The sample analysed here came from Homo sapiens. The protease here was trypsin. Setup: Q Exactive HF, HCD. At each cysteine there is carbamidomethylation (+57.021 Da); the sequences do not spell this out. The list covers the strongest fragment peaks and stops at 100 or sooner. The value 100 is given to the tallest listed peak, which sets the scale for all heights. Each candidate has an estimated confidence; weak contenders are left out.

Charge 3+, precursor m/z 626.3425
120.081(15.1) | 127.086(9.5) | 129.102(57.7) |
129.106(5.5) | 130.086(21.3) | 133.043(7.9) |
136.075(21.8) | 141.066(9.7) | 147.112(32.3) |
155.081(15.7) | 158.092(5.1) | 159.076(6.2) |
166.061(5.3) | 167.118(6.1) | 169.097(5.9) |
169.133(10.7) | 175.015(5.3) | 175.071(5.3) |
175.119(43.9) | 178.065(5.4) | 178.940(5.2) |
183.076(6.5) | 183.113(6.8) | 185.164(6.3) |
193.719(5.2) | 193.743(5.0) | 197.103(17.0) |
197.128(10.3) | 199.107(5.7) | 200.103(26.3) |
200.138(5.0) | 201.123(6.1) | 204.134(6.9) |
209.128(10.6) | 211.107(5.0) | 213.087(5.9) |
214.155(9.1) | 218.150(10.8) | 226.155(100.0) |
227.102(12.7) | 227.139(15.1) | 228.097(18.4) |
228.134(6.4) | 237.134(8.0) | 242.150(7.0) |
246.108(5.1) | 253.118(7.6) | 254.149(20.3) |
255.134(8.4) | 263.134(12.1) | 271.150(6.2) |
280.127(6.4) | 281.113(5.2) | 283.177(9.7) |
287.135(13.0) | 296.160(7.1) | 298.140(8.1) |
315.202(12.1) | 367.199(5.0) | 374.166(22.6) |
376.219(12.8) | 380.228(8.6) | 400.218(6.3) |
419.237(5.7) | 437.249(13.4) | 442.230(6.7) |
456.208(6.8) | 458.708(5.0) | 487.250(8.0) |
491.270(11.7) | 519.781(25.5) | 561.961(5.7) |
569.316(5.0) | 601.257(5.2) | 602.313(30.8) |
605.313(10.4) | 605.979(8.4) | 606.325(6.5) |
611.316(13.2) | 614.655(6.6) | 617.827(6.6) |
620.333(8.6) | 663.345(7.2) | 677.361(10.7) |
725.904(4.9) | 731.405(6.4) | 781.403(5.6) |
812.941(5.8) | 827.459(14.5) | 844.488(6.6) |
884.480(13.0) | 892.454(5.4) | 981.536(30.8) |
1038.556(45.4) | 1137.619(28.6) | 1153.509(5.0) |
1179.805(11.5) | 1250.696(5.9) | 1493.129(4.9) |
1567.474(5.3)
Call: [+26.0157]-NISSAQIVGPGPKPEASAK (prob. 0.75)
Measured neutral mass: 1876.006 Da
Annotated peaks: 129.102 -> y1-H2O | 130.086 -> y1-NH3 | 141.066 -> b1 | 147.112 -> y1 | 200.138 -> y2-H2O | 201.123 -> y2-NH3 | 218.150 -> y2 | 226.155 -> a2 | 228.097 -> internal SSA-H2O | 246.108 -> internal SSA | 254.149 -> b2 | 280.127 -> internal PEA-H2O | 283.177 -> internal GPK | 287.135 -> internal SAQ | 298.140 -> internal PEA | 374.166 -> internal SSAQ | 376.219 -> y4 | 380.228 -> internal PGPK | 400.218 -> internal SAQI | 456.208 -> internal PEASA | 487.250 -> y5-H2O | 491.270 -> y10 2+ | 519.781 -> y11 2+ | 569.316 -> y12 2+ | 602.313 -> y6 | 606.325 -> internal PGPKPE | 620.333 -> parent-H2O 3+ | 827.459 -> y8 | 884.480 -> y9 | 981.536 -> y10 | 1038.556 -> y11 | 1137.619 -> y12 | 1250.696 -> y13